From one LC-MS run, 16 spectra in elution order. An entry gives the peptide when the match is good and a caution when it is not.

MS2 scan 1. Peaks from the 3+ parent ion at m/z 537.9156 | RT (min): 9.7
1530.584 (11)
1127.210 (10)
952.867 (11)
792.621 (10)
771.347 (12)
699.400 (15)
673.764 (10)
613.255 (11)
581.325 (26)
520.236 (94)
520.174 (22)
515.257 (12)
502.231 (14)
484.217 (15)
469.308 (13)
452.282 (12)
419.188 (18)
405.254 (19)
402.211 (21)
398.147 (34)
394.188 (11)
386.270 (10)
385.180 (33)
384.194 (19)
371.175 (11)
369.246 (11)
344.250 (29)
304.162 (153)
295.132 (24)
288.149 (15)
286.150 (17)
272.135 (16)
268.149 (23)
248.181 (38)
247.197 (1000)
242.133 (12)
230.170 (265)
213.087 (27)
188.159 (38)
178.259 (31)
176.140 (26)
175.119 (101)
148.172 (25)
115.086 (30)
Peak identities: {"y1": 175.119, "tag ion": 230.170, "y2-H2O": 286.150, "y4^2": 288.149, "y2": 304.162, "y6-H2O^2": 385.180, "b1": 386.270, "y6^2": 394.188, "y3": 419.188, "b2-H3PO4": 469.308}
Leading candidate: [TMT6plex]-RT[Phospho]EEPDRDER
ID confidence: near certain
Intensity explained: 27% | Bond coverage: 6 of 9

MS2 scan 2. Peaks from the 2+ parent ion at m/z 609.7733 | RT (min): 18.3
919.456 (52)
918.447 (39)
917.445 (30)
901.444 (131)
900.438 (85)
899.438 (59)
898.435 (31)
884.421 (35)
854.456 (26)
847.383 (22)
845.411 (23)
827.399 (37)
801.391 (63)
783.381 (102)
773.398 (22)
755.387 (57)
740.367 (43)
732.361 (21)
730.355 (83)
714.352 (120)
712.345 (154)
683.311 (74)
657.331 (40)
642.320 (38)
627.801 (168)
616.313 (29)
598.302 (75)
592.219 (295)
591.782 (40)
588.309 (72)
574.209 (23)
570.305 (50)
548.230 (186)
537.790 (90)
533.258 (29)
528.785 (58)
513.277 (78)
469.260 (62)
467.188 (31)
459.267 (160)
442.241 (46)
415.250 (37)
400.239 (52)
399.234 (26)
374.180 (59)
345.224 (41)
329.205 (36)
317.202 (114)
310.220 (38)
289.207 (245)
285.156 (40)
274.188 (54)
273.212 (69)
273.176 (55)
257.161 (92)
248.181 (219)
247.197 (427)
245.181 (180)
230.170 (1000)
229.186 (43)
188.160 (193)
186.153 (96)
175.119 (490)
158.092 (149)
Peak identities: {"y1-NH3": 158.092, "y1": 175.119, "tag ion": 230.170, "y2-NH3": 257.161, "y2": 274.188, "int(NAV)": 285.156, "a1": 289.207, "b1": 317.202, "y3": 345.224, "b2-CH4SO": 400.239, "y4-NH3": 442.241, "y4": 459.267, "b3-H3PO4": 533.258, "y5-H2O": 570.305, "y5": 588.309, "y6-H3PO4": 657.331, "b6-H3PO4": 847.383}
Leading candidate: [TMT6plex]-SM[Oxidation]S[Phospho]ENAVR
ID confidence: near certain
Intensity explained: 41% | Bond coverage: 6 of 7

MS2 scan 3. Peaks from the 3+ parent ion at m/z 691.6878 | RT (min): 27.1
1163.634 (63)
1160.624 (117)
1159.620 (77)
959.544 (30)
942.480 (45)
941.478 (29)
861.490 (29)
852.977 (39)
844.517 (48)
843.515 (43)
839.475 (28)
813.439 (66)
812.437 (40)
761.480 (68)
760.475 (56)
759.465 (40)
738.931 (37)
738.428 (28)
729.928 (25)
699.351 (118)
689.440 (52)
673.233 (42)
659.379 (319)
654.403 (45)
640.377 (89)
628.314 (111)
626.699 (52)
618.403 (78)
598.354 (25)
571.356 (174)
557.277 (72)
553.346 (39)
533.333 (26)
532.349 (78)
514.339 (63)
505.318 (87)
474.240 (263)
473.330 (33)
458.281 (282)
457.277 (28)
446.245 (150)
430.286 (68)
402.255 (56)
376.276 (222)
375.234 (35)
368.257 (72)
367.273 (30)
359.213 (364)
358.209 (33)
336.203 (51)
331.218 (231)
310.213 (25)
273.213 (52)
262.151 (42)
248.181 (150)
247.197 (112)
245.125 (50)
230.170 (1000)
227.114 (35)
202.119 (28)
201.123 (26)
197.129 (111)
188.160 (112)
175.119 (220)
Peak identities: {"y1": 175.119, "tag ion": 230.170, "y2-NH3": 245.125, "y2": 262.151, "int(PVL)": 310.213, "a1": 331.218, "y3-NH3": 358.209, "b1": 359.213, "y3": 375.234, "a2": 430.286, "y4-NH3": 457.277, "b2": 458.281, "y5-H2O": 553.346, "y5": 571.356, "y6-H3PO4": 640.377, "b4": 654.403}
Leading candidate: [TMT6plex]-EVPVRTTS[Phospho]RS[Phospho]PVLSR
ID confidence: toss-up
Could also be: [TMT6plex]-EVPVRT[Phospho]TSRS[Phospho]PVLSR [long shot]; [TMT6plex]-EVPVRTT[Phospho]SRS[Phospho]PVLSR [long shot]
Same sequence; the site is what is uncertain.

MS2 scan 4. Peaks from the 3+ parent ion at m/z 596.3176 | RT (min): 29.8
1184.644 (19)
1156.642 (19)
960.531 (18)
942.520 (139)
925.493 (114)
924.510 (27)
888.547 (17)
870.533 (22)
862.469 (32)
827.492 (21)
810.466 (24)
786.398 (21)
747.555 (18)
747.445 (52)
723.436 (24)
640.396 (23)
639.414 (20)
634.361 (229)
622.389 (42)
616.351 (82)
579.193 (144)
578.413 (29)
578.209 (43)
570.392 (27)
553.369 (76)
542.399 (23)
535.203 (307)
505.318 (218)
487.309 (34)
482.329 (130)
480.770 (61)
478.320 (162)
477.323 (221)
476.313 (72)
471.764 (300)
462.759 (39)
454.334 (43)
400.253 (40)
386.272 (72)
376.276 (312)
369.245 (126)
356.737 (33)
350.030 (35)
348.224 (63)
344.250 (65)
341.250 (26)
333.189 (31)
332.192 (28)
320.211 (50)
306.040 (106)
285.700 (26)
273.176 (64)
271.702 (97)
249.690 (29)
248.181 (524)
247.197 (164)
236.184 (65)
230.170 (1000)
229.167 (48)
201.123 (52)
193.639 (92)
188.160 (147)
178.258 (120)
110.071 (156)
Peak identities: {"b1^2": 193.639, "tag ion": 230.170, "b3^2": 285.700, "b4-H3PO4^2": 320.211, "y1": 376.276, "b1": 386.272, "b7-H3PO4^2": 471.764, "b2-NH3": 482.329, "y2-H2O": 487.309, "y2": 505.318, "a3": 542.399, "b3-NH3": 553.369, "b3": 570.392, "y3-H2O": 616.351, "y3": 634.361, "b4-H3PO4": 639.414, "y4": 747.445, "b6-H3PO4": 827.492, "y5": 862.469, "b7-H3PO4": 942.520, "b9-H3PO4": 1184.644}
Leading candidate: [TMT6plex]-RLAS[Phospho]TSDIEEK[TMT6plex]
ID confidence: very likely
Could also be: [TMT6plex]-RLASTS[Phospho]DIEEK[TMT6plex] [long shot]
Same sequence; the site is what is uncertain.
Intensity explained: 46% | Bond coverage: 7 of 10

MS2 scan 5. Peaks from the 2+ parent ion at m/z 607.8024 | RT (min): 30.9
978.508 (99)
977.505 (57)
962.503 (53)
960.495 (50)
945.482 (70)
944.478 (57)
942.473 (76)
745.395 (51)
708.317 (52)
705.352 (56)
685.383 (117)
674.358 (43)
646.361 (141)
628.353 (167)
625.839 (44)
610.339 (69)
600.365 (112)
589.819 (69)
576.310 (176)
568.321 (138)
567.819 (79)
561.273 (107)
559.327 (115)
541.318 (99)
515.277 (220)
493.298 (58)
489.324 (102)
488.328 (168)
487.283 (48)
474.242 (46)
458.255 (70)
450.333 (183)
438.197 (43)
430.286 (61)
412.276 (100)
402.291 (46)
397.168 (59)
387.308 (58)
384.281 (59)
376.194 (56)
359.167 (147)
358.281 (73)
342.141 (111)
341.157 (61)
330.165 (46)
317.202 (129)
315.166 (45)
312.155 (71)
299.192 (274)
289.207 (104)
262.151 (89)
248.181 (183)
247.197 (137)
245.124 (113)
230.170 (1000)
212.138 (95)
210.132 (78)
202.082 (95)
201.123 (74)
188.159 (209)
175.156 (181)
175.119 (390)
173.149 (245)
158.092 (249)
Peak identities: {"y1-NH3": 158.092, "y1": 175.119, "tag ion": 230.170, "y2-NH3": 245.124, "y2": 262.151, "int(LES-H2O)": 312.155, "int(SIN)": 315.166, "int(LES)": 330.165, "y3-NH3": 359.167, "y3": 376.194, "b1": 397.168, "b2-H3PO4": 412.276, "b3-H3PO4": 541.318, "y5": 576.310, "b4-H3PO4": 628.353, "y6": 705.352, "b4-H2O": 708.317}
Leading candidate: [TMT6plex]-S[Phospho]LESINSR
ID confidence: near certain
Intensity explained: 38% | Bond coverage: 6 of 7

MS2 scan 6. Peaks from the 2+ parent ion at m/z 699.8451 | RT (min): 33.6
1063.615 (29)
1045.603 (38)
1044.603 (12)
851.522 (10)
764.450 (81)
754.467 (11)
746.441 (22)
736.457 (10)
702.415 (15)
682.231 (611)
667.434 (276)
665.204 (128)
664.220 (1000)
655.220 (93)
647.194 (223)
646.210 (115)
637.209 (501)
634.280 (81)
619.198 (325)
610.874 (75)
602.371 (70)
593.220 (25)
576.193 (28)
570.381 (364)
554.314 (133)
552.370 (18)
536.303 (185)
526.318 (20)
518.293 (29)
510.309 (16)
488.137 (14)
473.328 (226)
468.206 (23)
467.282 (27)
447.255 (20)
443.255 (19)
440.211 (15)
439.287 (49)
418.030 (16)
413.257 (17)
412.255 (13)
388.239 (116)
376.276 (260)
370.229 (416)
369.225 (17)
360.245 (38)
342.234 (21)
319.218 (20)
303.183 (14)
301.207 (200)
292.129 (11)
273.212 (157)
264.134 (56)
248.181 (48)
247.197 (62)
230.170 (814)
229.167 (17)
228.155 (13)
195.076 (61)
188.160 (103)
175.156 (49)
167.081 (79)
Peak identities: {"tag ion": 230.170, "a1": 273.212, "b1": 301.207, "b2-H3PO4": 370.229, "y1": 376.276, "a2": 440.211, "b3-H3PO4": 467.282, "b2": 468.206, "y2": 473.328, "y3-H2O": 552.370, "y3": 570.381, "b4-H3PO4": 634.280, "y4": 667.434, "y5-H3PO4": 736.457}
Leading candidate: [TMT6plex]-AS[Phospho]PS[Phospho]PPPK[TMT6plex]
ID confidence: near certain
Intensity explained: 38% | Bond coverage: 6 of 7

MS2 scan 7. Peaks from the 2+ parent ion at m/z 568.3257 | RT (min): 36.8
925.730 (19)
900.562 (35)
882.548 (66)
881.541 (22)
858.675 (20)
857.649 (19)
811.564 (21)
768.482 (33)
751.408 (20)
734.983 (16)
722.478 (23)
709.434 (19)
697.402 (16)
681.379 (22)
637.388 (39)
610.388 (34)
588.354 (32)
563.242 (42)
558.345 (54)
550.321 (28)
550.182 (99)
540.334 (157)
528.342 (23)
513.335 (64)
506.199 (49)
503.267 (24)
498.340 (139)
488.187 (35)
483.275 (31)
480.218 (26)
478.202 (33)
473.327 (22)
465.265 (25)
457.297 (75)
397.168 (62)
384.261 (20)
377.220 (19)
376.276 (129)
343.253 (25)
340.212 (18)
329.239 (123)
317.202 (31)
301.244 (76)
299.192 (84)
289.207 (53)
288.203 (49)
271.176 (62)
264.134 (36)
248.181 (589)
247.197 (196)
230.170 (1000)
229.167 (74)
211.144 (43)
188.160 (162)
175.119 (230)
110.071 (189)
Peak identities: {"y1": 175.119, "tag ion": 230.170, "y2-NH3": 271.176, "y2": 288.203, "a1": 301.244, "b1": 329.239, "y3-NH3": 384.261, "b2": 457.297, "y4": 498.340, "b3-H3PO4": 540.334, "b4-H3PO4": 637.388, "y6-H3PO4": 709.434}
Leading candidate: [TMT6plex]-VQT[Phospho]PLLR
ID confidence: near certain
Intensity explained: 43% | Bond coverage: 5 of 6

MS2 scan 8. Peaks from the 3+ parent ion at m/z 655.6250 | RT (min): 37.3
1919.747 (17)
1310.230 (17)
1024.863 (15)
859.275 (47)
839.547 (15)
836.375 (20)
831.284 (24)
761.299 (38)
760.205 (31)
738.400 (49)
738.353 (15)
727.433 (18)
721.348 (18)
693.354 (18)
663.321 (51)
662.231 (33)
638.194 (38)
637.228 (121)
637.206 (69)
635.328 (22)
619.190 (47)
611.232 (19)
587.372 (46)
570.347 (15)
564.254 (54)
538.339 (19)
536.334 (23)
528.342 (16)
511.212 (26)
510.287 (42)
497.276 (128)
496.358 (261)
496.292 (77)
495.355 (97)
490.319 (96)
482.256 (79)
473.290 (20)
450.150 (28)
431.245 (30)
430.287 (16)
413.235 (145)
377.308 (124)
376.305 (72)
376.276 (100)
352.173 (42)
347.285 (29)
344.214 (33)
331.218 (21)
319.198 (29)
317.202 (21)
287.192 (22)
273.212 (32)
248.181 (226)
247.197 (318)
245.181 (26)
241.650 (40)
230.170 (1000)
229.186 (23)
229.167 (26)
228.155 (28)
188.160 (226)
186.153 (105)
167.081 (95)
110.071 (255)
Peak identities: {"tag ion": 230.170, "b1": 344.214, "y1": 376.276, "b2-H3PO4": 413.235, "y2-NH3": 473.290, "y2": 490.319, "b3-H3PO4": 510.287, "b2": 511.212, "y3-NH3": 570.347, "y3": 587.372, "a4": 693.354, "b4": 721.348, "y5-H3PO4": 727.433, "b5-H3PO4": 738.400, "b5": 836.375}
Leading candidate: [TMT6plex]-NS[Phospho]PLDC[Carbamidomethyl]GSAS[Phospho]PNK[TMT6plex]
ID confidence: likely
Could also be: [TMT6plex]-NS[Phospho]PLDC[Carbamidomethyl]GS[Phospho]ASPNK[TMT6plex] [long shot]
Same sequence; the site is what is uncertain.

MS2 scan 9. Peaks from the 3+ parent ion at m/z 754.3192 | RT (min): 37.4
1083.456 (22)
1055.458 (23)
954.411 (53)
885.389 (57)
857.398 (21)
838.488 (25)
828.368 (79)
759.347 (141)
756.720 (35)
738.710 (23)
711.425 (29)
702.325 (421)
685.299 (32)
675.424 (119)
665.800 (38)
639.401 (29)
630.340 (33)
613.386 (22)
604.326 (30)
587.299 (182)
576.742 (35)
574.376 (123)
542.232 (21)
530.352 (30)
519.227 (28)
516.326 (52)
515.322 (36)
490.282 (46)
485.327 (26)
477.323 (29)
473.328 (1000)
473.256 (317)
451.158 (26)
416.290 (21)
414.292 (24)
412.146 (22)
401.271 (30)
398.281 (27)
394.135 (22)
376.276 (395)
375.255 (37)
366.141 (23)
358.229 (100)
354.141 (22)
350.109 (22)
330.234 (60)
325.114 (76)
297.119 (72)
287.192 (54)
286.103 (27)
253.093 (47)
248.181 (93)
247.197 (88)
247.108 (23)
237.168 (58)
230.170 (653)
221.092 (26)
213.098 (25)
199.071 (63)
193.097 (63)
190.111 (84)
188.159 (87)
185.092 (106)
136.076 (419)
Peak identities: {"imm(Y)": 136.076, "int(GY-CO)": 193.097, "int(GY)": 221.092, "tag ion": 230.170, "y2^2": 237.168, "b1": 287.192, "a2": 330.234, "b2": 358.229, "y1": 376.276, "b3": 473.256, "y2": 473.328, "y3": 574.376, "b4": 587.299, "y4": 675.424, "b5-NH3": 685.299, "b5": 702.325, "b6": 759.347, "b7-H3PO4": 828.368, "y5": 838.488, "b8-H3PO4": 885.389}
Leading candidate: [TMT6plex]-GADNDGS[Phospho]GSES[Phospho]GYTTPK[TMT6plex]
ID confidence: toss-up
Could also be: [TMT6plex]-GADNDGS[Phospho]GS[Phospho]ESGYTTPK[TMT6plex] [long shot]; [TMT6plex]-GADNDGSGS[Phospho]ES[Phospho]GYTTPK[TMT6plex] [long shot]
Same sequence; the site is what is uncertain.

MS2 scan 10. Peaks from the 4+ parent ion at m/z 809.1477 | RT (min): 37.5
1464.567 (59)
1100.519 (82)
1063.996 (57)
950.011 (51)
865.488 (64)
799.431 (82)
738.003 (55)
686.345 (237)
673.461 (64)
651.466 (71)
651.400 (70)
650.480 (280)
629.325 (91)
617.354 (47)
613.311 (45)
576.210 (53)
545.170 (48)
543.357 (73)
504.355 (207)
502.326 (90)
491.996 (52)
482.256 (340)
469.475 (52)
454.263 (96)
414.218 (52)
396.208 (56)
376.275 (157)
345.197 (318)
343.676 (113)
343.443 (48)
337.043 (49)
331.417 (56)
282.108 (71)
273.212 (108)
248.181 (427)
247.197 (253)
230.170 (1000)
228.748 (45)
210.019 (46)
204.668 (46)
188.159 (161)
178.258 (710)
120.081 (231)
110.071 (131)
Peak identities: {"imm(H)": 110.071, "imm(F)": 120.081, "tag ion": 230.170, "b4^2": 343.676, "b1": 345.197, "y1": 376.275, "a2": 454.263, "b2": 482.256, "y6-H3PO4^2": 543.357, "b3": 629.325, "b4": 686.345, "b5": 799.431, "b8": 1100.519}
Leading candidate: [TMT6plex]-DHFGLEGDEESTM[Oxidation]LEDSVS[Phospho]PK[TMT6plex]K[TMT6plex]
ID confidence: toss-up
Could also be: [TMT6plex]-DHFGLEGDEESTM[Oxidation]LEDS[Phospho]VSPK[TMT6plex]K[TMT6plex] [long shot]
Same sequence; the site is what is uncertain.

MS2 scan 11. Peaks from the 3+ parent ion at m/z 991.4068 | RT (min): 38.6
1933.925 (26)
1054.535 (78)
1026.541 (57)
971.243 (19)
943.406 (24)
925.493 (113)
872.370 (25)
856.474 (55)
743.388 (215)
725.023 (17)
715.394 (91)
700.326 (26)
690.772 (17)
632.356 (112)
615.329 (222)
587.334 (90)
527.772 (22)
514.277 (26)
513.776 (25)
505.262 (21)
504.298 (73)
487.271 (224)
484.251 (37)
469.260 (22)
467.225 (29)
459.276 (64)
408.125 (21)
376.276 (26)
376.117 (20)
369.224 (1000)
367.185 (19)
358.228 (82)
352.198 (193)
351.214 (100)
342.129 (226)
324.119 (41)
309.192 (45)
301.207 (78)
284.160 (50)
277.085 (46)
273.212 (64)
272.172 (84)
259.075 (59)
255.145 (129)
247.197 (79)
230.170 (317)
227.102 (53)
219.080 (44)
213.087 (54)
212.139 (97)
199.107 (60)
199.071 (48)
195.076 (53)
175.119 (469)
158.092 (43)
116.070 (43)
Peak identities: {"y1-NH3": 158.092, "y1": 175.119, "int(EP-CO)": 199.107, "int(DP)": 213.087, "int(EP)": 227.102, "tag ion": 230.170, "y2-NH3": 255.145, "int(EM[Oxidation]-H2O)": 259.075, "y2": 272.172, "a1": 273.212, "int(EM[Oxidation])": 277.085, "b1": 301.207, "int(PED-H2O)": 324.119, "int(PED)": 342.129, "y3-H2O": 351.214, "y3-NH3": 352.198, "b2": 358.228, "y3": 369.224, "int(EDM)": 376.117, "int(MEM[Oxidation])": 408.125, "a3": 459.276, "y4-NH3": 467.225, "b3-H2O": 469.260, "y4": 484.251, "b3": 487.271, "a4": 587.334, "b4": 615.329, "y6": 700.326, "a5": 715.394, "b5": 743.388, "b6": 856.474, "y8": 872.370, "b7-H3PO4": 925.493, "y9": 943.406, "b8-H3PO4": 1054.535}
Leading candidate: [TMT6plex]-AGEQQLS[Phospho]EPEDMEM[Oxidation]EAGDTDDPPR
ID confidence: likely
Could also be: [TMT6plex]-AGEQQLS[Phospho]EPEDM[Oxidation]EMEAGDTDDPPR [long shot]
Same sequence; the site is what is uncertain.

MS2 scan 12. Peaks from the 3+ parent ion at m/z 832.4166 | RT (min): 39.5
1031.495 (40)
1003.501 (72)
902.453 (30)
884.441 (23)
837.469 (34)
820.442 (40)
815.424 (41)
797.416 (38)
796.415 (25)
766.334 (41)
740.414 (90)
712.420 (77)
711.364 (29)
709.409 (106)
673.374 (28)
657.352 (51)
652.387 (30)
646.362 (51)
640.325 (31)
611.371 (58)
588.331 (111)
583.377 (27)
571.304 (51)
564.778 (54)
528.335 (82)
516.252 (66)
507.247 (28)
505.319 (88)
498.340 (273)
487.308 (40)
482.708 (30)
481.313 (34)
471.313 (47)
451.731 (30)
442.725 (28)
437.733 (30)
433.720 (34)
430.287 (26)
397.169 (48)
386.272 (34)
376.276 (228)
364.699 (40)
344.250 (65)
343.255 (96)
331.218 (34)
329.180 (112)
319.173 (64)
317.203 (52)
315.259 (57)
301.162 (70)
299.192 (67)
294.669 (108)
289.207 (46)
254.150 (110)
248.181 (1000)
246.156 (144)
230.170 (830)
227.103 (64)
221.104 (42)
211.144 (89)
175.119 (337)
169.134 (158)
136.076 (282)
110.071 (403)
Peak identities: {"imm(Y)": 136.076, "tag ion": 230.170, "int(PVG)": 254.150, "b3^2": 294.669, "b4-H3PO4^2": 329.180, "b5-H3PO4^2": 364.699, "y1": 376.276, "b1": 386.272, "b7-H3PO4^2": 451.731, "y2-H2O": 487.308, "y2": 505.319, "b8-H3PO4^2": 516.252, "b9-H3PO4^2": 564.778, "b3-NH3": 571.304, "b3": 588.331, "y3": 652.387, "b4-H3PO4": 657.352, "y4": 709.409, "b6-H3PO4": 815.424, "y5-NH3": 820.442, "y5": 837.469, "b7-H3PO4": 902.453, "b8-H3PO4": 1031.495}
Leading candidate: [TMT6plex]-RSDS[Phospho]ASSEPVGIYQGFEK[TMT6plex]
ID confidence: very likely
Intensity explained: 39% | Bond coverage: 7 of 17

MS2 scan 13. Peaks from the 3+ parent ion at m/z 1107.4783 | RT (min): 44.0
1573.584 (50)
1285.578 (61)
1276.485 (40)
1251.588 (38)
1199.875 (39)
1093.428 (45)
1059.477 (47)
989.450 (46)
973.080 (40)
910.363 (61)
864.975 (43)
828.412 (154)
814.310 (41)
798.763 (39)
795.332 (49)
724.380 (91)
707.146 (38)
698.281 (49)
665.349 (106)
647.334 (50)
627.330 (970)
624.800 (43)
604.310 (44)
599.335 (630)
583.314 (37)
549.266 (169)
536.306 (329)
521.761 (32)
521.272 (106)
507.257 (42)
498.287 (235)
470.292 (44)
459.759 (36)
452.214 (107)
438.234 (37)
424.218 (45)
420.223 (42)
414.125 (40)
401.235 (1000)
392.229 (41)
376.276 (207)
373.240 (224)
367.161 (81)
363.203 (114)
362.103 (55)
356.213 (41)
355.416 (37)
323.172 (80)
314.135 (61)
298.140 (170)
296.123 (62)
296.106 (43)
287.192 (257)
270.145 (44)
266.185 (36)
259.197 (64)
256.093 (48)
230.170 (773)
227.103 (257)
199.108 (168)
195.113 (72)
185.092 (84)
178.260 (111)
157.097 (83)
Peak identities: {"int(PP)": 195.113, "int(PE-CO)": 199.108, "int(PE)": 227.103, "tag ion": 230.170, "a1": 259.197, "b1": 287.192, "int(PEA)": 298.140, "int(MDD)": 362.103, "a2": 373.240, "y1": 376.276, "b2": 401.235, "int(PPVSG)": 438.234, "a3": 470.292, "b3": 498.287, "y2": 536.306, "a4": 599.335, "b4": 627.330, "y3-H2O": 647.334, "y3": 665.349, "b5": 724.380, "y4": 828.412, "y6": 1059.477, "y8": 1285.578}
Leading candidate: [TMT6plex]-GNPEPPVSGEMDDNSLS[Phospho]PEAC[Carbamidomethyl]YEC[Carbamidomethyl]K[TMT6plex]
ID confidence: toss-up
Could also be: [TMT6plex]-GNPEPPVS[Phospho]GEMDDNSLSPEAC[Carbamidomethyl]YEC[Carbamidomethyl]K[TMT6plex] [long shot]; [TMT6plex]-GNPEPPVSGEMDDNS[Phospho]LSPEAC[Carbamidomethyl]YEC[Carbamidomethyl]K[TMT6plex] [long shot]
Same sequence; the site is what is uncertain.

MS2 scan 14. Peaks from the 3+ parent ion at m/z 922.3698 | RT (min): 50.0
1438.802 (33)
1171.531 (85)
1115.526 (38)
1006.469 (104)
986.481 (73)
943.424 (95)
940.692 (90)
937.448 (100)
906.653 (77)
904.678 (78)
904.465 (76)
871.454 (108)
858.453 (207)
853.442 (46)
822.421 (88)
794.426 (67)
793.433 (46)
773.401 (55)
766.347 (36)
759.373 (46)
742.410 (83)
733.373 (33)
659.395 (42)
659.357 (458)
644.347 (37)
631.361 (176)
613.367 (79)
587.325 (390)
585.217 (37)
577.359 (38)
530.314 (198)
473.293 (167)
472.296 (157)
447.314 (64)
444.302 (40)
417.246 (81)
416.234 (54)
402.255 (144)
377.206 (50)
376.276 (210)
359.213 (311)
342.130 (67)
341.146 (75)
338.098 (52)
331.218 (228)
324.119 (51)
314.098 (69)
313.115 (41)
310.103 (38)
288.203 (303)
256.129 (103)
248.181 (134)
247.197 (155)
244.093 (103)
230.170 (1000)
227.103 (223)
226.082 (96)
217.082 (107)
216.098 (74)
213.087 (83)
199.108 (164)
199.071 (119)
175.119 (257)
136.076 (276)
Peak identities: {"imm(Y)": 136.076, "y1": 175.119, "tag ion": 230.170, "y2": 288.203, "b1": 331.218, "b2": 402.255, "y3": 417.246, "b3": 473.293, "b4": 530.314, "y5-CH4SO": 613.367, "a5": 631.361, "b5": 659.357, "y6-CH4SO": 742.410, "a6": 794.426, "b6": 822.421, "y7-CH4SO": 871.454, "b7": 937.448, "y8-CH4SO": 986.481, "b8-H3PO4": 1006.469, "y9-CH4SO": 1115.526}
Leading candidate: [TMT6plex]-TAAGEYDS[Phospho]VSES[Phospho]EDEEM[Oxidation]LEIR
ID confidence: toss-up
Could also be: [TMT6plex]-TAAGEYDS[Phospho]VS[Phospho]ESEDEEM[Oxidation]LEIR [long shot]; [TMT6plex]-TAAGEYDSVS[Phospho]ES[Phospho]EDEEM[Oxidation]LEIR [long shot]
Same sequence; the site is what is uncertain.

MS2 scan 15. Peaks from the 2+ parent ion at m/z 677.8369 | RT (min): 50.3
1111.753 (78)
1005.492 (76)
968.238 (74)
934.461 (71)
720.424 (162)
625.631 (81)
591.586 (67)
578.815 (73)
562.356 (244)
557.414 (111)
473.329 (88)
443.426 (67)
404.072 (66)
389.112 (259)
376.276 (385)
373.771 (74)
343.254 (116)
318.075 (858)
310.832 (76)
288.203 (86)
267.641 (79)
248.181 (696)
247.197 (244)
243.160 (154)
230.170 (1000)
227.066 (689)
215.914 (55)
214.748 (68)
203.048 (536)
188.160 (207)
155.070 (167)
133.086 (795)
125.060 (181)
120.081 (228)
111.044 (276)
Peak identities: {"imm(F)": 120.081, "b1": 203.048, "tag ion": 230.170, "b2": 318.075, "y1": 376.276, "b3": 389.112, "y2": 562.356, "y4": 720.424}
Leading candidate: [Acetyl]-C[Carbamidomethyl]DAFVGTWK[TMT6plex]
ID confidence: near certain
Intensity explained: 43% | Bond coverage: 6 of 8

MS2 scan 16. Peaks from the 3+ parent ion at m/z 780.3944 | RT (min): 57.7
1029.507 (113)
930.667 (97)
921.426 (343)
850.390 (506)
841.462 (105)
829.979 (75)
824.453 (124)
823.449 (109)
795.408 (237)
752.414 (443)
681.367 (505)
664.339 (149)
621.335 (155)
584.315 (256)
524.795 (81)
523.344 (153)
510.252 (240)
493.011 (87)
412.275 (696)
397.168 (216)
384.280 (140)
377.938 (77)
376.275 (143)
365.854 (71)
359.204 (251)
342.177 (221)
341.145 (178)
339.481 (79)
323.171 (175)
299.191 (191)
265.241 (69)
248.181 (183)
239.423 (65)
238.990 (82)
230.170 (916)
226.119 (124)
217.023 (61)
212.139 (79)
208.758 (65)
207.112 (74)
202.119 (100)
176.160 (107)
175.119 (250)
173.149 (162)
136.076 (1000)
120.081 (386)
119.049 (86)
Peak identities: {"imm(F)": 120.081, "imm(Y)": 136.076, "y1": 175.119, "int(PQ)": 226.119, "tag ion": 230.170, "int(PPQ)": 323.171, "int(PAGD)": 341.145, "y3-NH3": 342.177, "y3": 359.204, "b1": 397.168, "b2-H3PO4": 412.275, "b2": 510.252, "y5": 584.315, "y6-NH3": 664.339, "y6": 681.367, "b6-H3PO4": 752.414, "y7": 795.408, "b7-H3PO4": 823.449, "b6": 850.390, "b7": 921.426, "y9": 1029.507}
Leading candidate: [TMT6plex]-S[Phospho]LPAGDALYLSFNPPQPSR
ID confidence: near certain
Intensity explained: 73% | Bond coverage: 10 of 18

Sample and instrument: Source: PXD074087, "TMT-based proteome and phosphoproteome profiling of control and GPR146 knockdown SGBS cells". The sample was taken from Homo sapiens. The study asks how the orphan receptor GPR146 shapes protein abundance and phosphorylation signalling in human SGBS preadipocytes. Control and GPR146 knockdown cells (three replicates each) were multiplexed with TMT6plex and analysed as total proteome input and as TiO2-enriched phosphopeptides, each fractionated by high-pH reversed phase. Urea lysis, TCEP/chloroacetamide, Lys-C/trypsin digestion, HLB desalting; TiO2 phosphopeptide enrichment; TMT6plex labelling, pooling, high-pH RP fractionation; nLC1000 with 50 cm EasySpray C18, 70 min gradient, Orbitrap Fusion Lumos DDA positive mode, HCD. Recorded for this sample: strain: SGBS; material: preadipocyte cells; extract: TiO2-enriched phosphopeptides; multiplexed conditions: control and GPR146 knockdown, 3 replicates each. The proteins were cleaved with trypsin. Setup: Orbitrap Fusion Lumos, HCD.